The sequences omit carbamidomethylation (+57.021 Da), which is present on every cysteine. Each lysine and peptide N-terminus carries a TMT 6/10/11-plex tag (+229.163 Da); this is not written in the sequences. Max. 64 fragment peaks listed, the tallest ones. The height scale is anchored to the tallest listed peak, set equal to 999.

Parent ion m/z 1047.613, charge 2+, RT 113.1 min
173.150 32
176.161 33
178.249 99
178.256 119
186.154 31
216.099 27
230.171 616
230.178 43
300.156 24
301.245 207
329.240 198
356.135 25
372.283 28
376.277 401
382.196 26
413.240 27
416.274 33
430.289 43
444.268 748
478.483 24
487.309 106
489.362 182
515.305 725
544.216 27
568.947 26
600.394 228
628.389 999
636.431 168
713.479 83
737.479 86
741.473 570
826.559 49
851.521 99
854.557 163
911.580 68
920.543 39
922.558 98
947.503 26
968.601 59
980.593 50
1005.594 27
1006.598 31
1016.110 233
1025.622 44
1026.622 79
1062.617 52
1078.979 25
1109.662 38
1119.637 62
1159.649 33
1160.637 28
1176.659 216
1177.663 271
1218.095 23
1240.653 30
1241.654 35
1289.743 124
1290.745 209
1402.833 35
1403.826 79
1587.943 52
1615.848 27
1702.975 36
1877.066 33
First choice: VDALIIGGGM(+15.99)ANTFLK
Assignment confidence: 99%
Modifications: oxidation on M10 | Theoretical neutral mass: 2093.1960 Da | Share of listed intensity explained: 81% | Bond coverage: 15 of 15 | Species: Desulfitobacterium hafniense | Order not shown by the fragments: none
Fragment assignments:
628.389,b4
444.268,b2
515.305,b3
230.171,whole tag
741.473,b5
376.277,y1
1177.663,y10-CH4SO M+1
600.394,a4
1176.659,y10-CH4SO
301.245,a1
329.240,b1
489.362,y2
636.431,y3
854.557,b6
1289.743,y11-CH4SO
487.309,a3
851.521,y5
922.558,y6
737.479,y4
713.479,a5
911.580,b7
1119.637,y9-CH4SO
968.601,b8
1062.617,y8-CH4SO
826.559,a6
1025.622,b9
1402.833,y12-CH4SO
1241.654,y10 M+1
416.274,a2
1006.598,y7-CH4SO M+1
1240.653,y10
1005.594,y7-CH4SO
413.240,int. DALI
216.099,int. NT
300.156,int. DAL

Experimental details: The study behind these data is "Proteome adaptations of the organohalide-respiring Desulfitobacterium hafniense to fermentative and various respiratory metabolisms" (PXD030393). Taxon: Desulfitobacterium hafniense DCB-2. Sample conditions: strain: DCB-2; material: cells; extract: OFF-Gel peptide fraction; fraction: 06. Proteins were subjected to digestion with trypsin. How were the spectra acquired? On Orbitrap Fusion Lumos, using HCD.